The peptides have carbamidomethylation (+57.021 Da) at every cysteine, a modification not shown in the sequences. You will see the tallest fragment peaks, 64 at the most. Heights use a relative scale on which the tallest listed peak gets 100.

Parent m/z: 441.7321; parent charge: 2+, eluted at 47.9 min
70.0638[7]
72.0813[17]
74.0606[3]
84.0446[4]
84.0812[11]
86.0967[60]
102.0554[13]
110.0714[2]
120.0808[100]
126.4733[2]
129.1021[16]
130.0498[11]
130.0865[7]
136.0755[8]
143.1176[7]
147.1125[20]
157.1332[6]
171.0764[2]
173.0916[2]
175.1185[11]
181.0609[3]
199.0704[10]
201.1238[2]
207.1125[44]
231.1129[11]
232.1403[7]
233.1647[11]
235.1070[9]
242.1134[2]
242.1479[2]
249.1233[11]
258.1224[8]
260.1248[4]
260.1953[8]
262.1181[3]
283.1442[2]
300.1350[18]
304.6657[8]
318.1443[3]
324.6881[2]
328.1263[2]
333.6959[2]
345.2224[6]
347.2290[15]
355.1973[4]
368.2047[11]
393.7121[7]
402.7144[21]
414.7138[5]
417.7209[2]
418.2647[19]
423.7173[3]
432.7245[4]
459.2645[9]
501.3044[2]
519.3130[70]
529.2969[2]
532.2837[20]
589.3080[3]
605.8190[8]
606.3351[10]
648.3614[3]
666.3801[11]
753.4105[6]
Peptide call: [+42.0106]-SSFTASLK (almost certain, 99%)
Modified residues: acetylation on the N-terminus
Theoretical neutral mass: 881.4494 Da
Precursor error: +0.2 ppm
Explained intensity: 67%
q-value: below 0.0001
Source protein: Uncharacterized protein (SMACR_00612, A0A8S8ZL82)
Protein positions: 2-9
Taxon: Sordaria macrospora
Order not fixed by the main ion series: none
Fragment assignments:
74.0606: imm. T
84.0812: imm. K-NH3
86.0967: imm. L/I
102.0554: a1
120.0808: imm. F
129.1021: y1-H2O
130.0498: b1
130.0865: y1-NH3
147.1125: y1
173.0916: int TA
199.0704: b2-H2O
201.1238: y4-NH3++
207.1125: int SF-CO
231.1129: int FT-H2O
235.1070: int SF
242.1134: int TAS-H2O
249.1233: int FT
260.1248: int TAS
260.1953: y2
324.6881: y6-H2O++
333.6959: y6++
347.2290: y3
368.2047: y7-H2O++
418.2647: y4
432.7245: prec-H2O++
501.3044: y5-H2O
519.3130: y5
666.3801: y6
753.4105: y7

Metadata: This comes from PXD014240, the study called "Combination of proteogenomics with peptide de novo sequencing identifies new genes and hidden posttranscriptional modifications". Biological source: Sordaria macrospora. Sample conditions: strain: R19027 (wild type); genotype: wild type; genome: PRJNA391581; material: mycelium; time: 7 days; medium: BMM liquid medium; method: trypsin digestion, pH 8. The proteins were cleaved with trypsin.